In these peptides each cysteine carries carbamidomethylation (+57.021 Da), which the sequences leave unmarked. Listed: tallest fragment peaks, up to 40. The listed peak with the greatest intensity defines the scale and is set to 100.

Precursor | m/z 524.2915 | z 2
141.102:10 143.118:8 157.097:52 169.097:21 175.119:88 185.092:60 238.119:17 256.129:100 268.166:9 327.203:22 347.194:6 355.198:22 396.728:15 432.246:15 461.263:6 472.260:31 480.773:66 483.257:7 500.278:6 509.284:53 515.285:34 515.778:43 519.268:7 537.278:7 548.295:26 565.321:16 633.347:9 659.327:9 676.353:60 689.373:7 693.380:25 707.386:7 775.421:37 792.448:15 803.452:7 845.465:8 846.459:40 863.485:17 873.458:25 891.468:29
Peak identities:
int(PA-CO)	141.102
a2	157.097
int(PA)	169.097
y1	175.119
b2	185.092
b3-H2O	238.119
b3	256.129
int(PAV)	268.166
a4	327.203
y5^2	347.194
b4	355.198
y6^2	396.728
y7^2	432.246
y3-NH3	461.263
y8-NH3^2	472.260
y8^2	480.773
b5	483.257
precursor-H2O^2	515.285
precursor-NH3^2	515.778
int(QSFR)	519.268
y4-NH3	548.295
y4	565.321
y5-NH3	676.353
y5	693.380
y6-NH3	775.421
y6	792.448
a8	845.465
y7-NH3	846.459
y7	863.485
b8	873.458
Candidate sequences:
- SPAVQSFRR: 99%
Modifications: none; Formula: C45H74N16O13; Monoisotopic mass: 1046.5621 Da; Cleavages seen: 6 of 8; Precursor neutral mass: 1046.568 Da; Specificity: one end was not made by the enzyme; Stretches of unproven order: S6-R8

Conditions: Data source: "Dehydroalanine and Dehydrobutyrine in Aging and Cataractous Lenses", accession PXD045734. Species sampled: Homo sapiens. Sample details: material: lens fiber cells; extract: urea-insoluble fraction; lens region: cortex. Enzyme used for proteolysis: trypsin. Data were collected with HCD fragmentation on Q Exactive.